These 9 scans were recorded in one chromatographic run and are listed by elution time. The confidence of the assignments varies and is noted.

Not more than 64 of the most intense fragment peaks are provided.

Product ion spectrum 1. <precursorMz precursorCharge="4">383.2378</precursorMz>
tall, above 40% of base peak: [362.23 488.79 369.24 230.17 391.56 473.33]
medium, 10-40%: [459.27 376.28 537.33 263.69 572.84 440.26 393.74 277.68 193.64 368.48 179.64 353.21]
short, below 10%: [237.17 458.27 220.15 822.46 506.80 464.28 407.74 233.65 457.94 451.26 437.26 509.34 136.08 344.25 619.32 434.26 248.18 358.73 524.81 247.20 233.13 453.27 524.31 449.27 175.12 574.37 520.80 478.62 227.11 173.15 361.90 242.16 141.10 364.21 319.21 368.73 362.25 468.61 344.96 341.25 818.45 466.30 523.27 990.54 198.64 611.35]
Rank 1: (tmt)-RPAPYSRPK(tmt)
Posterior probability: 0.99
Mods: a TMT 6/10/11-plex tag on the N-terminus and a TMT 6/10/11-plex tag on K9 | Intensity explained: 42% | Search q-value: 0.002
Annotated peaks: {"488.79": "y6++", "230.17": "whole tag", "473.33": "y2+", "376.28": "y1+", "537.33": "b3-NH3+", "572.84": "y8++", "440.26": "y5++", "277.68": "b3++", "193.64": "b1++", "353.21": "b7+++", "237.17": "y2++", "407.74": "b5++", "233.65": "b2-NH3++", "451.26": "b6++", "136.08": "immonium Y", "358.73": "y4++", "524.81": "y7++ 13C", "524.31": "y7++", "520.80": "b7-NH3++", "466.30": "b2-NH3+"}

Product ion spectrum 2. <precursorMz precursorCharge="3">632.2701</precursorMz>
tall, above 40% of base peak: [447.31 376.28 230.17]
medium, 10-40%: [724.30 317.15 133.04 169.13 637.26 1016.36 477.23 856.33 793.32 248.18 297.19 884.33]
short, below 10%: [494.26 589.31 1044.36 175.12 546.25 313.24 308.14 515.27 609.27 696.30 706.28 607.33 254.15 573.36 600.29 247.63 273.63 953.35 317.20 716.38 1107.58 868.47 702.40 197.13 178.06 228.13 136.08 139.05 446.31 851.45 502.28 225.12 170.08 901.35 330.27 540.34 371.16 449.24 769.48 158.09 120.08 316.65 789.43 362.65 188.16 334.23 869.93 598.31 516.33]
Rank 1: (tmt)-SC(cam)C(cam)SC(cam)C(cam)PVGC(triox)AK(tmt)
Posterior probability: 0.90
Mods: a TMT 6/10/11-plex tag on the N-terminus, carbamidomethylation on C2, carbamidomethylation on C3, carbamidomethylation on C5, carbamidomethylation on C6, trioxidation on C10 and a TMT 6/10/11-plex tag on K12 | Intensity explained: 63% | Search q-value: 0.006
Annotated peaks: {"447.31": "y2+", "376.28": "y1+", "230.17": "whole tag", "724.30": "b4+", "133.04": "immonium C(cam)", "169.13": "internal PV-CO", "637.26": "b3+", "1016.36": "a6+", "477.23": "b2+", "856.33": "a5+", "884.33": "b5+", "1044.36": "b6+", "609.27": "a3+", "696.30": "a4+", "706.28": "b4-H2O+", "254.15": "internal PVG", "317.20": "b1+", "197.13": "internal PV", "851.45": "y6+", "449.24": "a2+", "598.31": "y3+"}

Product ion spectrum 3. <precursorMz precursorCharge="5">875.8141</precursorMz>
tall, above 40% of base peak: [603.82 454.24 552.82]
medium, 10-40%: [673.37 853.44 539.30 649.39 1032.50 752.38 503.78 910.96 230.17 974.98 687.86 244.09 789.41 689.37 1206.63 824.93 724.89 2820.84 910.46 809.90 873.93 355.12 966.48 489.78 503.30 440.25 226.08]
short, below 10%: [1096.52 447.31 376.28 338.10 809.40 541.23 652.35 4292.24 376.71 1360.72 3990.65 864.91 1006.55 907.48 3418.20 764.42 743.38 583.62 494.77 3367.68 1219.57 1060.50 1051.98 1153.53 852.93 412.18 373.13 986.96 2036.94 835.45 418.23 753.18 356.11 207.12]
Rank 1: (tmt)-TAM(ox)STPHVAEPAENEQDEQDENGAEASADLRADAMAK(tmt) at M+1
Posterior probability: 0.70
Could also be: (tmt)-TAMSTP(ox)HVAEPAENEQDEQDENGAEASADLRADAMAK(tmt) at M+1 (0.05); (tmt)-TAMSTPHVAEP(ox)AENEQDEQDENGAEASADLRADAMAK(tmt) at M+1 (0.05)
Too few site-determining ions to place the modification firmly.
Annotated peaks, assuming the first: {"552.82": "y8++", "673.37": "b5-CH4SO+", "853.44": "y15++", "649.39": "y4+", "1032.50": "y18++", "910.96": "y16++ 13C", "230.17": "whole tag", "974.98": "y17++", "789.41": "y13++", "689.37": "y11++", "1206.63": "b10-CH4SO+", "824.93": "y14++", "724.89": "y12++", "910.46": "y16++", "355.12": "internal ENE-H2O", "966.48": "y17-NH3++", "1096.52": "y19++", "447.31": "y2+", "376.28": "y1+", "541.23": "internal PAENE", "1006.55": "b8-CH4SO+", "907.48": "b7-CH4SO+", "764.42": "y5+", "412.18": "internal PAEN", "373.13": "internal ENE", "835.45": "y6+", "418.23": "y6++"}

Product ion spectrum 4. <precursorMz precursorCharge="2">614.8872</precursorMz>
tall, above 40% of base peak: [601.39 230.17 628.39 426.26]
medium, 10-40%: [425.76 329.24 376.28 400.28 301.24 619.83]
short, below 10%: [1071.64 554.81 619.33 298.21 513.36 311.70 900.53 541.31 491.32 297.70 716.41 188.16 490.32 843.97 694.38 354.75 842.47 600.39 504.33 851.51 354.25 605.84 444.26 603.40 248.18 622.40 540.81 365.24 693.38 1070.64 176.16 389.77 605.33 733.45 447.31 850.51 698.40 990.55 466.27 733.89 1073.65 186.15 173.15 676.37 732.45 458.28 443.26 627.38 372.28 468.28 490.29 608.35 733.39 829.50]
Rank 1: (tmt)-VALDPGAK(tmt)
Posterior probability: 0.99
Mods: a TMT 6/10/11-plex tag on the N-terminus and a TMT 6/10/11-plex tag on K8 | Intensity explained: 54% | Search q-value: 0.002
Annotated peaks: {"601.39": "y4+", "230.17": "whole tag", "628.39": "b4+", "329.24": "b1+", "376.28": "y1+", "400.28": "b2+", "301.24": "a1+", "513.36": "b3+", "900.53": "y7+", "716.41": "y5+", "504.33": "y3+", "447.31": "y2+", "698.40": "y5-H2O+", "372.28": "a2+", "829.50": "y6+"}

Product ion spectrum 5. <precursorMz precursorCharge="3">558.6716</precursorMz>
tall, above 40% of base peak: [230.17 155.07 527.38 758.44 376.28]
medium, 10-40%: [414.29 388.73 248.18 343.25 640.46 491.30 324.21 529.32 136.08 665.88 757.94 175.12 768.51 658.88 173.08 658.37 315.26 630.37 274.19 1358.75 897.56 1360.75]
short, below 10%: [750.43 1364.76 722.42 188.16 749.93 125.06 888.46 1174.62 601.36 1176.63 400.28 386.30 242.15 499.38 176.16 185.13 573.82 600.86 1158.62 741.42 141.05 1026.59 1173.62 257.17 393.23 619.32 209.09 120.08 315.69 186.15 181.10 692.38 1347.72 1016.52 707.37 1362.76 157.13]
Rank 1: (tmt)-LALLQEERDK(tmt) at M+1
Posterior probability: 0.99
Mods: a TMT 6/10/11-plex tag on the N-terminus and a TMT 6/10/11-plex tag on K10 | Intensity explained: 55% | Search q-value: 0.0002
Annotated peaks: {"230.17": "whole tag", "527.38": "b3+", "758.44": "y4-H2O+", "376.28": "y1+", "414.29": "b2+", "388.73": "y4++", "343.25": "b1+", "640.46": "b4+", "491.30": "y2+", "324.21": "y3++", "665.88": "y9++", "768.51": "b5+", "315.26": "a1+", "897.56": "b6+", "888.46": "y5-NH3+", "386.30": "a2+", "242.15": "internal LQ", "499.38": "a3+", "185.13": "internal AL", "573.82": "y7++", "315.69": "y3-NH3++", "1016.52": "y6-NH3+", "157.13": "internal AL-CO"}

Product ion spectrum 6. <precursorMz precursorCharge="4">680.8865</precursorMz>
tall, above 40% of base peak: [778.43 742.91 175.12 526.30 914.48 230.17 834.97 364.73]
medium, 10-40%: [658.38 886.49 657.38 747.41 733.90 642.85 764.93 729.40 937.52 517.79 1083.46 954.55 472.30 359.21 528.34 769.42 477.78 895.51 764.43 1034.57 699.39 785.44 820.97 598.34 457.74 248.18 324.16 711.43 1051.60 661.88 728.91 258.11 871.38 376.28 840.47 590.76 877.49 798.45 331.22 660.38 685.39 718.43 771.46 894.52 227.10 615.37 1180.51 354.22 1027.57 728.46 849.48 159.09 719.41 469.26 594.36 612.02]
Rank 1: (tmt)-ELWLDRNQLSALPPELGNLRR at M+1
Posterior probability: 0.99
Mods: a TMT 6/10/11-plex tag on the N-terminus | Intensity explained: 64% | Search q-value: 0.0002
Annotated peaks: {"778.43": "b11++", "742.91": "b10++", "175.12": "y1+", "526.30": "y9++", "230.17": "whole tag", "834.97": "b12++", "364.73": "y6++", "658.38": "b3+", "886.49": "b5+", "733.90": "b10-H2O++", "642.85": "b8++", "937.52": "y8-NH3+", "517.79": "y9-NH3++", "954.55": "y8+", "472.30": "b2+", "359.21": "b1+", "769.42": "b11-H2O++", "477.78": "y8++", "1034.57": "y9-NH3+", "699.39": "b9++", "598.34": "y5-NH3+", "324.16": "internal PPE", "711.43": "y6-NH3+", "1051.60": "y9+", "661.88": "y12++", "840.47": "y7-NH3+", "331.22": "y2+", "718.43": "y13++", "771.46": "b4+", "227.10": "internal PE", "615.37": "y5+", "728.46": "y6+", "159.09": "immonium W", "469.26": "y8-NH3++", "612.02": "y16+++"}

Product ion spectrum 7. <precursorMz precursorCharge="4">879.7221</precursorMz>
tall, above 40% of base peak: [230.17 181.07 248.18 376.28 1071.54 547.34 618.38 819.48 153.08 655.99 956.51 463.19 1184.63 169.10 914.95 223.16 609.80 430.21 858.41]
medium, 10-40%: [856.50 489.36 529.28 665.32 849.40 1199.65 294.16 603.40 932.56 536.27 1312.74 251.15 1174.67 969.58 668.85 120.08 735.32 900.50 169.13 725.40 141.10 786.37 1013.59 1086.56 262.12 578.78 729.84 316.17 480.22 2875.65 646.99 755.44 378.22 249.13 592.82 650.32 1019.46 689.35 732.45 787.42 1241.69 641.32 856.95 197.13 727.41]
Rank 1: (tmt)-SC(cam)EELGNM(ox)VQELSGLHVLVNQLSENLK(tmt) at M+1
Posterior probability: 0.85
Mods: a TMT 6/10/11-plex tag on the N-terminus, carbamidomethylation on C2, oxidation on M8 and a TMT 6/10/11-plex tag on K27 | Intensity explained: 19% | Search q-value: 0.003
Annotated peaks: {"230.17": "whole tag", "376.28": "y1+", "819.48": "y5+", "489.36": "y2+", "603.40": "y3+", "932.56": "y6+", "1174.67": "y8+", "735.32": "b4+", "1019.46": "b7+", "732.45": "y4+"}

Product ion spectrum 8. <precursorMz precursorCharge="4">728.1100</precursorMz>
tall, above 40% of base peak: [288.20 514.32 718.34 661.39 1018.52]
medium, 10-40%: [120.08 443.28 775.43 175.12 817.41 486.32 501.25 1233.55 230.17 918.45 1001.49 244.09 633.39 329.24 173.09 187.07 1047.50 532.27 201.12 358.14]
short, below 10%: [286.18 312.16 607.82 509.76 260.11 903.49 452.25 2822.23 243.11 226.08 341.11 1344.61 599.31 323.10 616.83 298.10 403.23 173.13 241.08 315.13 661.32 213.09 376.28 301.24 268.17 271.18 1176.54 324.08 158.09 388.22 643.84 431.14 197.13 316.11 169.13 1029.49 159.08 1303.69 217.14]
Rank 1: (tmt)-VNAFNQDITALMQGEETVGEEDIR at M+1
Posterior probability: 0.99
Mods: a TMT 6/10/11-plex tag on the N-terminus | Intensity explained: 85% | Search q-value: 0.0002
Annotated peaks: {"288.20": "y2+", "514.32": "b3+", "718.34": "y6+", "661.39": "b4+", "1018.52": "b7+", "120.08": "immonium F", "443.28": "b2+", "775.43": "b5+", "175.12": "y1+", "817.41": "y7+", "486.32": "a3+", "1233.55": "y11+", "230.17": "whole tag", "918.45": "y8+", "1001.49": "b7-NH3+", "244.09": "internal QD", "633.39": "a4+", "329.24": "b1+", "173.09": "internal TA", "187.07": "internal GE", "1047.50": "y9+", "532.27": "y4+", "201.12": "internal TV", "358.14": "internal NQD", "286.18": "internal ITA", "260.11": "internal MQ", "903.49": "b6+", "243.11": "internal NQ", "298.10": "internal GEE-H2O", "403.23": "y3+", "173.13": "internal TV-CO", "315.13": "internal QGE", "661.32": "y5+", "301.24": "a1+", "268.17": "internal ITA-H2O", "271.18": "y2-NH3+", "1176.54": "y10+", "158.09": "y1-NH3+", "431.14": "internal GEED", "316.11": "internal GEE", "1029.49": "y9-H2O+", "159.08": "internal GE-CO", "1303.69": "b10+"}

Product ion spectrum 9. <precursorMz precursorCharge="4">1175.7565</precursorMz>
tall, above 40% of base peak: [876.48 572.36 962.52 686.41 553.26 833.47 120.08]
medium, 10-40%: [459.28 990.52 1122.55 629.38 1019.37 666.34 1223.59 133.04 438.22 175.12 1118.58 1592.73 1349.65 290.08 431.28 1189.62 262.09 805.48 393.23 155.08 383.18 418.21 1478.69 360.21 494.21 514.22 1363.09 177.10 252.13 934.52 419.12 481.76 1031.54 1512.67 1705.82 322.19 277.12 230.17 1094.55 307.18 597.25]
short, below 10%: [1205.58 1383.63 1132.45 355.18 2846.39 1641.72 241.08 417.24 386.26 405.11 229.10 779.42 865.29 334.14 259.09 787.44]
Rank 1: (tmt)-NVIGGFEC(cam)TC(cam)EEGFEP(ox)GPMMTC(cam)EDINEC(cam)AQNPLLC(cam)AFR at M+2
Posterior probability: 0.50
Could also be: (tmt)-NVIGGFEC(cam)TC(cam)EEGFEPGPM(ox)MTC(cam)EDINEC(cam)AQNPLLC(cam)AFR at M+2 (0.15); (tmt)-NVIGGFEC(cam)TC(cam)EEGFEPGPMM(ox)TC(cam)EDINEC(cam)AQNPLLC(cam)AFR at M+2 (0.15)
Too few site-determining ions to place the modification firmly.
Annotated peaks, assuming the first: {"876.48": "y7+", "553.26": "y4+", "120.08": "immonium F", "990.52": "y8+", "666.34": "y5+", "133.04": "immonium C(cam)", "175.12": "y1+", "1118.58": "y9+", "1592.73": "y13+", "1349.65": "y11+", "1189.62": "y10+", "393.23": "y3+", "1478.69": "y12+", "419.12": "internal C(cam)EE", "1705.82": "y14+", "322.19": "y2+", "230.17": "whole tag", "405.11": "internal C(cam)ED", "779.42": "y6+", "334.14": "internal GFE"}

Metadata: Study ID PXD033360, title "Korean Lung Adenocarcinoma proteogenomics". The sample comes from Homo sapiens. Digested with trypsin. Spectra were recorded on Q Exactive using HCD fragmentation.